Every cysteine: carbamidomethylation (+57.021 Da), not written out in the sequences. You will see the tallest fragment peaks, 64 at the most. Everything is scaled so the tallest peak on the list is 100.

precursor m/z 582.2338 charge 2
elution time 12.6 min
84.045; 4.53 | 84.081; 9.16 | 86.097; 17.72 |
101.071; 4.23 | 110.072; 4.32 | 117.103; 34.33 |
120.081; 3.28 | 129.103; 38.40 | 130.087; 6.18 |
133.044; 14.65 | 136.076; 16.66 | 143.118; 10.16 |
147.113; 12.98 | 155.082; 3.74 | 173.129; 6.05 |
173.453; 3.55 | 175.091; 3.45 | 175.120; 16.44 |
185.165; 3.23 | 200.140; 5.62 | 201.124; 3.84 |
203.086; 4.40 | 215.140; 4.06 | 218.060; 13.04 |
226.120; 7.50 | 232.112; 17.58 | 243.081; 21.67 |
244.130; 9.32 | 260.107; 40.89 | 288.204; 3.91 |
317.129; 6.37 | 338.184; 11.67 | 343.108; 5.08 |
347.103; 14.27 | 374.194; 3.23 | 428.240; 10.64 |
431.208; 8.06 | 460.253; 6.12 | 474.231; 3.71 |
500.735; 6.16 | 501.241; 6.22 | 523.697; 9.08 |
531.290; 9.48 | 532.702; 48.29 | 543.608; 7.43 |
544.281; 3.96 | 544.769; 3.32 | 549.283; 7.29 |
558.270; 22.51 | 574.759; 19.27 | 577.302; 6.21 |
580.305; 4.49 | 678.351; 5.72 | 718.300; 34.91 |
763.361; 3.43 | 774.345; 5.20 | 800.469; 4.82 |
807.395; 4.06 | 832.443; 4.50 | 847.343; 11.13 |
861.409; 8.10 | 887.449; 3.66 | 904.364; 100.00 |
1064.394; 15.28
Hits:
* VCGECGYYR 99%
Modifications: only the fixed ones
Monoisotopic mass: 1162.4536 Da
Intensity explained: 52%
Bonds covered: 7 of 8
Observed mass: 1162.453 Da
Ions assigned: 84.045 [E-H2O immonium], 133.044 [C(cam) immonium], 136.076 [Y immonium], 175.120 [y1], 218.060 [internal-CG], 232.112 [a2], 260.107 [b2], 317.129 [b3], 338.184 [y2], 347.103 [internal-CGE], 523.697 [y8-H2O++], 532.702 [y8++], 558.270 [y4], 718.300 [y5], 847.343 [y6], 904.364 [y7], 1064.394 [y8]

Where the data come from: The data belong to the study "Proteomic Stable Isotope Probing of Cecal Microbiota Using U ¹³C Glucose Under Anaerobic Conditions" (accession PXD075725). Proteins extracted from anaerobic cultures, FASP trypsin digestion (30 kDa filters), desalted; 1 µg peptides on XSelect CSH C18 nanoLC, 90 min gradient, Orbitrap Fusion DDA, HCD MS2 at 30,000 resolution, 5 m/z isolation window. The sample: organism: mouse cecal microbiota; treatment: 100% U-13C glucose labelling; medium: deoxygenated M9 medium with 0.3 g/L sodium thioglycolate; setting: anaerobic incubation. Enzyme used for proteolysis: trypsin. The measurements used Orbitrap Fusion Lumos as the mass spectrometer and HCD for fragmentation.